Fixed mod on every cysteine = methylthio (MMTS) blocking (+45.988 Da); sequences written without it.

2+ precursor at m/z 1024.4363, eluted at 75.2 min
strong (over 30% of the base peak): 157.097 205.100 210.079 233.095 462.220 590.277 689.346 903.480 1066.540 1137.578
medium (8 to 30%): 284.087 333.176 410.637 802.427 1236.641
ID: TMEGDCEVAYTIVQEGEK
Match confidence: very strong, 99%
Could also be: none
Modified residues: only the fixed ones; Elemental formula: C84H134N20O33S3; Matched intensity: 76%; Cleavages seen: 10 of 17; Neutral mass: 2046.858 Da; Order not fixed by the main ion series: T1-M2, E3-E7, G16-K18
Peak assignments: a2 (205.10), y10 (1137.58), y8 (903.48), y6 (689.35), y5 (590.28), b2 (233.10), y9 (1066.54), y4 (462.22), y3 (333.18), y7 (802.43), y11 (1236.64)

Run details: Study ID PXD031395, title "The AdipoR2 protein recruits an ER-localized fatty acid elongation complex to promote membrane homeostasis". The study covers Caenorhabditis elegans and Homo sapiens. Conditions of this sample: material: whole worms; genotype: HA::PAQR-2 (endogenous tag); extract: anti-HA immunoprecipitate; method: Q Exactive HF, HCD. Proteins were subjected to digestion with trypsin. The spectra were recorded with HCD fragmentation.